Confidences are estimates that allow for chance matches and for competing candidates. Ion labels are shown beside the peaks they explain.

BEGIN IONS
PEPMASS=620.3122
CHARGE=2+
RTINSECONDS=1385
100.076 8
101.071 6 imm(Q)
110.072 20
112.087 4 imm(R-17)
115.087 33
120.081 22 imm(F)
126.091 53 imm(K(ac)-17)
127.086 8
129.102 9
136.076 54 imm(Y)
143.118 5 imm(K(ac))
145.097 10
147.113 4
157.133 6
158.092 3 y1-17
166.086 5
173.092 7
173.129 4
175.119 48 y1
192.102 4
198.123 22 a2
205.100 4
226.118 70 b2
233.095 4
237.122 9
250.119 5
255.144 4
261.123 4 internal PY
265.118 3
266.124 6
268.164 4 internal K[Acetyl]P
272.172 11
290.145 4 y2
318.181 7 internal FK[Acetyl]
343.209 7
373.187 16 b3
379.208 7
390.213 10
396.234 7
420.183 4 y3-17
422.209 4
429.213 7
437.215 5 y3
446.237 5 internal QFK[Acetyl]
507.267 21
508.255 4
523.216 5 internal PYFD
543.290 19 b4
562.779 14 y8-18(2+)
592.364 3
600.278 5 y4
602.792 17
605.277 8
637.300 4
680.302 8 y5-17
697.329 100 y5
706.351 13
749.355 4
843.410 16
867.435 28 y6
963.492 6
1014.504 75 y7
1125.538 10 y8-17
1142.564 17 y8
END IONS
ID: PQFK[Acetyl]PYFDR (99%)
PTMs: acetylation on K4 | Error: +1.2 ppm | Bond coverage: 8 of 8 | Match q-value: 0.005 | Protein match: Aminodeoxyfutalosine deaminase (SCO5662, O86737) | Protein positions: 225-233

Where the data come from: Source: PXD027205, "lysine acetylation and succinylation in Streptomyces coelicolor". The sample material stems from Streptomyces coelicolor. Experimental condition: strain: M145; material: mycelium cells; medium: TSB with 50 mM glucose; time: log phase, 2 days. The digestion used trypsin. Acquisition details: instrument Q Exactive HF-X, fragmentation HCD.